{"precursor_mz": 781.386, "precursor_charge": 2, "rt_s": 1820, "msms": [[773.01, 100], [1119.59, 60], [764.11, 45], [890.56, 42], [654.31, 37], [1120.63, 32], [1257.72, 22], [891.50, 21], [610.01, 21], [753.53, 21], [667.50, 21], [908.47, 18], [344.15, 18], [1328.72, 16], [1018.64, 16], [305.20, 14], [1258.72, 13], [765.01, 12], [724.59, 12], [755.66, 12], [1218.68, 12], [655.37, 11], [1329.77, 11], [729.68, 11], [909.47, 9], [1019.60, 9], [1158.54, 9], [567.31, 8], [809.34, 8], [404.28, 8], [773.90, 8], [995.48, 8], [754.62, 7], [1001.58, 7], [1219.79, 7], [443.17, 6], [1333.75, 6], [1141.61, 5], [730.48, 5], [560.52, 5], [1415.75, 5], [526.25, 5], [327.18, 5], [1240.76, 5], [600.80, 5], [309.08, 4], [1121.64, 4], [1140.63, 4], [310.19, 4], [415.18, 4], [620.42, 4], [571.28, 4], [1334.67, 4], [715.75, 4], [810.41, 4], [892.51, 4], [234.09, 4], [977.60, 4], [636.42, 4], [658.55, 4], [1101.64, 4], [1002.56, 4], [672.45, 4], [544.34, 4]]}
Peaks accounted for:
234.09  y2 +SK
305.20  y3 +A
404.28  y4 +V
567.31  y5 +Y
753.53  y7 +VS
890.56  y8 +H
1018.64  y9 +Q
1119.59  y10 +T
560.52  y10^2+
1218.68  y11 +V
610.01  y11^2+
1333.75  y12 +D
667.50  y12^2+
724.59  y13^2+ +N
344.15  b3 +NND
443.17  b4 +V
544.34  b5 +T
672.45  b6 +Q
809.34  b7 +H
908.47  b8 +V
995.48  b9 +S
1158.54  b10 +Y
1257.72  b11 +V
1328.72  b12 +A
1415.75  b13 +S
636.42  y6-H2O
1001.58  y9-NH3
1101.64  y10-H2O
327.18  b3-NH3
526.25  b5-H2O
977.60  b9-H2O
1140.63  b10-H2O
1141.61  b10-NH3
415.18  a4
654.31  y6 or b6-H2O
754.62  y7 M+1
810.41  b7 M+1
891.50  y8 M+1
909.47  b8 M+1
1002.56  y9-NH3 M+1
1019.60  y9 M+1
1120.63  y10 M+1
1219.79  y11 M+1
1258.72  b11 M+1
1329.77  b12 M+1
1334.67  y12 M+1
Likeliest peptide: NNDVTQHVSYVASK (prob. 99%)
Modifications: none | Elemental formula: C66H104N20O24 | Protein: Cytidylate kinase (cmk, A6QH26) | Residues: 88-101 | Measured neutral mass: 1560.757 Da

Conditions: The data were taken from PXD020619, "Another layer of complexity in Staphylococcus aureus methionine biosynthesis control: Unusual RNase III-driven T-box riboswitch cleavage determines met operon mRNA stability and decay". Species sampled: Staphylococcus aureus subsp. aureus str. Newman. Conditions of this sample: strain: Newman; material: cells; medium: chemically defined medium without methionine; treatment: methionine addition after methionine deprivation; dose: 10 mM methionine; time: 240 min after methionine addition; method: Orbitrap Elite, label-free. Peptides were produced with trypsin as the protease. The fragmentation method was CID. Low-resolution MS/MS; allow 0.5 m/z on fragment masses.